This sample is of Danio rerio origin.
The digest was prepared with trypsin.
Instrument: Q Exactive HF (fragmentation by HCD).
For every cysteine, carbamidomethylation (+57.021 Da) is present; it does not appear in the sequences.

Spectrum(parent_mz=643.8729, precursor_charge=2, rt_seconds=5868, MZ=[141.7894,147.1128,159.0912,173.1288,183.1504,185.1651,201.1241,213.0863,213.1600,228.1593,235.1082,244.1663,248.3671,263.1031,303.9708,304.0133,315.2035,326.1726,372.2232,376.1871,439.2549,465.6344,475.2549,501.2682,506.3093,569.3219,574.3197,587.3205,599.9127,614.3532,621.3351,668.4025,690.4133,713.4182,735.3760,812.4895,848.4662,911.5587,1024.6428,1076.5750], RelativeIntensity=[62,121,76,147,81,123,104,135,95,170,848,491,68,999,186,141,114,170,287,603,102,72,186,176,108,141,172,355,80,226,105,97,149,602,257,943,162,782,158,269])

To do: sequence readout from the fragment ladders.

The precursor at m/z 643.8729, charge 2+, has a neutral mass of 1285.731 Da.

y ladder (C-terminus first), start = water + proton (19.018):
y1 147.1128: +128.0950 = K
y2 244.1663: +97.0535 = P
y3 315.2035: +71.0372 = A
y4 372.2232: +57.0197 = G
y5 501.2682: +129.0450 = E
y6 614.3532: +113.0850 = L/I
y7 713.4182: +99.0650 = V
y8 812.4895: +99.0713 = V
y9 911.5587: +99.0692 = V
y10 1024.6428: +113.0841 = L/I
The whole peptide (MH+) lies 262.10 above the last y ion, matching perhaps D + F, or M + M (order unknown)

The b-ion series, read from the N-terminus, with a start of 1.007 (one proton):
b2 263.1031: +262.0958 = perhaps D + F, or M + M (order unknown)
b3 376.1871: +113.0840 = L/I
b4 475.2549: +99.0678 = V
b5 574.3197: +99.0648 = V

Partial sequence: <gap 262.0958>LVVVLEGAPK. I and L are not distinguished.

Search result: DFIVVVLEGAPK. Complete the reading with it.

The gap of 262.0958 is DF, calculated 262.095.
Calculated mass 1285.728 Da; observed 1285.731 Da.

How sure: almost certain
Peaks accounted for: y1 (147.1128), internal IV-CO (185.1651), internal IV (213.1600), a2 (235.1082), y2 (244.1663), b2 (263.1031), y3 (315.2035), y4 (372.2232), b3 (376.1871), b4 (475.2549), y5 (501.2682), b5 (574.3197), y6 (614.3532), y7 (713.4182), y8 (812.4895), y9 (911.5587), y10 (1024.6428)